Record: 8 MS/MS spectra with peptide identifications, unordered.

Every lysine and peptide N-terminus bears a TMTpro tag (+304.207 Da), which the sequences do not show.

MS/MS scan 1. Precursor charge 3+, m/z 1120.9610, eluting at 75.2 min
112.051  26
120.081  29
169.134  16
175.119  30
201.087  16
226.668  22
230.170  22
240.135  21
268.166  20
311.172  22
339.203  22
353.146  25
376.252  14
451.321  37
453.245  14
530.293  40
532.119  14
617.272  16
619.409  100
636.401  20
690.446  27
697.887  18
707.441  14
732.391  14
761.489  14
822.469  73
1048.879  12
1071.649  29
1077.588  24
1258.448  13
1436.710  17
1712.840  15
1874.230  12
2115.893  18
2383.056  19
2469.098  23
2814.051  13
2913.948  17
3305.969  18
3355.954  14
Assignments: y3 = 619.409, b5 = 822.469, y1 = 451.321, imm. F = 120.081, y9 = 1071.649, y4 = 690.446, b8 = 1077.588, internal-AAPV = 339.203, internal-AAAP = 311.172, internal-AAP = 240.135, internal-APV = 268.166, b3 = 636.401, b1 = 376.252, internal-PAAAAA = 453.245, y5 = 761.489, b4 = 707.441
Top candidate: AFLADPSAFVAAAPVAAATTAAPAAAAAPAK, probable, 90%

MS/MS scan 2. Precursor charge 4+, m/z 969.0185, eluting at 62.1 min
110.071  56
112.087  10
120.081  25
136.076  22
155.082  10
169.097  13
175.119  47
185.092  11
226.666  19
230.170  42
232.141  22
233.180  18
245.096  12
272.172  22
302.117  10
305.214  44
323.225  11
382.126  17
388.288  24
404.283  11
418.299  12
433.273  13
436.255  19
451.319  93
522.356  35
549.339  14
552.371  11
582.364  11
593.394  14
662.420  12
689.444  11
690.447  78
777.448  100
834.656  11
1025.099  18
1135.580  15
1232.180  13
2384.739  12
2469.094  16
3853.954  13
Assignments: b4 = 777.448, y1 = 451.319, y4 = 690.447, imm. H = 110.071, intact tag = 305.214, y2 = 522.356, b1 = 436.255, y16 2+ = 1025.099, b8 = 1135.580, b2 = 549.339, y3 = 593.394, internal-PA = 169.097, internal-PM[Oxidation] = 245.096, b3 = 662.420, imm. R-NH3 = 112.087, internal-PM[Oxidation]G = 302.117
Top candidate: MLLDPM[Oxidation]GGIVM[Oxidation]TNDGNAILREIQVQHPAAK, probable, 90%

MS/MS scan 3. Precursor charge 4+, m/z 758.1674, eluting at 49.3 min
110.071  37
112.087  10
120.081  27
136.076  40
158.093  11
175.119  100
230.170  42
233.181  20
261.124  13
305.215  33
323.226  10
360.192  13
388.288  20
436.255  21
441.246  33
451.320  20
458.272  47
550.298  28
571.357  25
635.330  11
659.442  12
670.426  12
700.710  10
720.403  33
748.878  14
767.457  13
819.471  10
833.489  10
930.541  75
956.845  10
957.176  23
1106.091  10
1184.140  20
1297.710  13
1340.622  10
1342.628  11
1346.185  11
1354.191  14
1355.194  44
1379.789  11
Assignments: y1 = 175.119, y8 = 930.541, y4 = 458.272, imm. Y = 136.076, b4 = 720.403, y4-NH3 = 441.246, intact tag = 305.215, b2 = 550.298, y5 = 571.357, b1 = 436.255, y19 2+ = 1184.140, b11 2+ = 748.878, y11 2+ = 767.457, y21 2+ = 1297.710, internal-PY = 261.124, internal-PYV = 360.192, y6 = 670.426, y1-NH3 = 158.093, y17 2+ = 1106.091, b14 3+ = 700.710, imm. R-NH3 = 112.087, b5 = 819.471, y7 = 833.489
Top candidate: MNLGVGAYRDDNGKPYVLPSVR, secure, 99%

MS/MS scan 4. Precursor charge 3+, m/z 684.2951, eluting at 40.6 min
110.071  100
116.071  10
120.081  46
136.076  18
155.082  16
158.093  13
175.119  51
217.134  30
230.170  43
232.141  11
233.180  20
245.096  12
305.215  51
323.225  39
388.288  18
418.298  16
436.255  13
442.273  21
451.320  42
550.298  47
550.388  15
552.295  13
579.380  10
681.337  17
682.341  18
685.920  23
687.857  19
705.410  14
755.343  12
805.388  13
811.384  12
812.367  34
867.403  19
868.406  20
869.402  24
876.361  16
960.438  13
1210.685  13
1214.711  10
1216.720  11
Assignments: intact tag = 305.215, y1 = 175.119, b3 = 550.298, imm. F = 120.081, b6 M+1 = 868.406, b6 = 867.403, b4 = 681.337, y9-CH4SO = 876.361, b1 = 436.255, y1-NH3 = 158.093, y2 = 232.141
Top candidate: MGGMEGPFGGGM[Oxidation]ENM[Oxidation]GR, probable, 90%

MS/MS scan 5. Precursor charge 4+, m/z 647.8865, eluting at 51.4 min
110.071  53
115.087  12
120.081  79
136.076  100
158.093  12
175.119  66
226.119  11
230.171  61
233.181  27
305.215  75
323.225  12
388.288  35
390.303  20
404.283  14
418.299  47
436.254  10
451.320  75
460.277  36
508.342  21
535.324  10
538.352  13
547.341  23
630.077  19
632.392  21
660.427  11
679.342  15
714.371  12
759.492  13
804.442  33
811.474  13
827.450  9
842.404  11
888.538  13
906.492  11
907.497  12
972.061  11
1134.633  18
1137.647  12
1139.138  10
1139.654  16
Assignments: intact tag = 305.215, y1 = 451.320, b1 = 418.299, b2 = 547.341, a1 = 390.303, b5 = 888.538, b4 = 759.492, y12 2+ = 972.061
Top candidate: IEVIEIMTDRGSGKK, probable, 90%

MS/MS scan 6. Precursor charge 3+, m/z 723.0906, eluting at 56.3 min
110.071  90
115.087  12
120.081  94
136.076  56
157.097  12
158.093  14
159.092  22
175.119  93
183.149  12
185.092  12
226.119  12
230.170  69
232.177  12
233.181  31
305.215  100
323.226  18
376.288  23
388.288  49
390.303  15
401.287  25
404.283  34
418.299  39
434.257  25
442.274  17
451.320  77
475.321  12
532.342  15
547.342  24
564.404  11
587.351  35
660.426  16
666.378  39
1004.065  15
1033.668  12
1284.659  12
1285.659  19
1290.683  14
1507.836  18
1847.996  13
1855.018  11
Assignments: intact tag = 305.215, y1 = 175.119, b1 = 434.257, b2 = 547.342, y11 = 1507.836, b3 = 660.426, y1-NH3 = 158.093, y6 = 1033.668
Top candidate: ELISNASDALEKLR, probable, 90%

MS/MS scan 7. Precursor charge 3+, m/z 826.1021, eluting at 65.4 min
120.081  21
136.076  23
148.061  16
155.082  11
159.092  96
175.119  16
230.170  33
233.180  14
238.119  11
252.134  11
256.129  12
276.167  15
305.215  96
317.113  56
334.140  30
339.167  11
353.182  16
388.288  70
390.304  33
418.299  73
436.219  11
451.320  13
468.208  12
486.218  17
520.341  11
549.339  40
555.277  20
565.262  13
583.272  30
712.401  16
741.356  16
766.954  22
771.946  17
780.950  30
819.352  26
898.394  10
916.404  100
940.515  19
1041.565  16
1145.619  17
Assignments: y8 = 916.404, imm. W = 159.092, intact tag = 305.215, b1 = 418.299, b2 = 549.339, a1 = 390.304, b8 2+ = 780.950, y2 = 334.140, internal-PPGTTE = 583.272, y7 = 819.352, imm. Y = 136.076, b5 = 940.515, b8-H2O 2+ = 771.946, internal-PGTTE = 486.218, internal-PPGT = 353.182, b6 = 1041.565, b3 = 712.401, y1 = 148.061, internal-PGT = 256.129, internal-SK = 520.341, internal-PPG = 252.134, internal-PGT-H2O = 238.119, internal-PG = 155.082, y8-H2O = 898.394
Top candidate: IMYDLTSKPPGTTEWE, secure, 99%

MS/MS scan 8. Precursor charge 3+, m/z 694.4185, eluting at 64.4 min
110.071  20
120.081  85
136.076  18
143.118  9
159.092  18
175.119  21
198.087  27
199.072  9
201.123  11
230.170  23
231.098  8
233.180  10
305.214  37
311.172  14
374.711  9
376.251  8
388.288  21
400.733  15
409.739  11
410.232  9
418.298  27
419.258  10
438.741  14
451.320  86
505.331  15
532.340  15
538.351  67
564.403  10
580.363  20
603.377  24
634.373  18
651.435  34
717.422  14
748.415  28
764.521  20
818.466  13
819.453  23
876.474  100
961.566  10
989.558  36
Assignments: b6 = 876.474, y1 = 451.320, y2 = 538.351, intact tag = 305.214, b7 = 989.558, y3 = 651.435, b4 = 748.415, b1 = 418.298, b5 = 819.453, y4 = 764.521, b3 = 634.373, b2 = 505.331, internal-SL = 201.123, a7 = 961.566
Top candidate: LSENAGIQSLLLSK, secure, 99%

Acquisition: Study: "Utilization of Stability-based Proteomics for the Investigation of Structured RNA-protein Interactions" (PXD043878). Species sampled: Homo sapiens. Experimental condition: strain: LNCaP; material: nuclear lysate. The digestion used trypsin. Measured on Orbitrap Exploris 480 (HCD).